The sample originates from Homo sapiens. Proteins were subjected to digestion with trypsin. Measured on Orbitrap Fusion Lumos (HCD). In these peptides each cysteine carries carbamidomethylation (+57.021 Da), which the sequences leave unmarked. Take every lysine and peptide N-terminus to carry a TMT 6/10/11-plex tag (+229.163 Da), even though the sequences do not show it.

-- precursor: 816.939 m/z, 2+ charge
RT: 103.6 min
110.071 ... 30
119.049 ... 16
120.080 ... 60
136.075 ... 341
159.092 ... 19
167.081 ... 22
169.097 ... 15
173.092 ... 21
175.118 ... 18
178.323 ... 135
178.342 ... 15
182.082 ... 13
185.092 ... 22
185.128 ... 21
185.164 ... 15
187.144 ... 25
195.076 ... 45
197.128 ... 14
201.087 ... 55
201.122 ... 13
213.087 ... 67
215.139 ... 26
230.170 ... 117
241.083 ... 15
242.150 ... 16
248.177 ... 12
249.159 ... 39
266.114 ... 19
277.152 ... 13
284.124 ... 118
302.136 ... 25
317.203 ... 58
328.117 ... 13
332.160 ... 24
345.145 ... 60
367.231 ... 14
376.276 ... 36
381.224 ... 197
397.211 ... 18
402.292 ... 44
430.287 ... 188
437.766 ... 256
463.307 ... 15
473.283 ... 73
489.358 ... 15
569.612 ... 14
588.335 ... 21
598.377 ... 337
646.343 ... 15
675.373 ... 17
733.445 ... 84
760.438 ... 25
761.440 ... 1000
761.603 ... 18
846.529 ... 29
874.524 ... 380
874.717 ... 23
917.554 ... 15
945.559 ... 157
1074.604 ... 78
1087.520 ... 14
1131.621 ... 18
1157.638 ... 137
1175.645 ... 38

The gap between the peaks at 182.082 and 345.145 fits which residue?
The distance between the peaks is 163.063, which fits the residue mass of tyrosine (Y), 163.063.

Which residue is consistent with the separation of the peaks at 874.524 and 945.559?
With a residue mass of 71.037, alanine (A) matches the gap of 71.035.

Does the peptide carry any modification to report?
The answer is no.

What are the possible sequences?
SIPAYLAETLYY
Probability correct: 0.99

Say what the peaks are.
| m/z | ion |
|---|---|
| 182.082 | y1+ +Y |
| 345.145 | y2+ +Y |
| 317.203 | b1+ +S |
| 430.287 | b2+ +I |
| 598.377 | b4+ +PA |
| 761.440 | b5+ +Y |
| 874.524 | b6+ +L |
| 945.559 | b7+ +A |
| 1074.604 | b8+ +E |
| 1175.645 | b9+ +T |
| 1157.638 | b9-H2O+ |
| 402.292 | a2+ |
| 733.445 | a5+ |
| 846.529 | a6+ |
| 169.097 | internal-PA |
| 173.092 | internal-AE-CO |
| 185.128 | internal-LA |
| 187.144 | internal-TL-CO |
| 197.128 | internal-TL-H2O |
| 201.087 | internal-AE |
| 215.139 | internal-TL |
| 284.124 | internal-AET-H2O |
| 302.136 | internal-AET |
| 332.160 | internal-PAY |
| 136.075 | Imm-Y |
| 230.170 | whole tag |

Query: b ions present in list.
b1, b2, b4, b5, b6, b7, b8 and b9.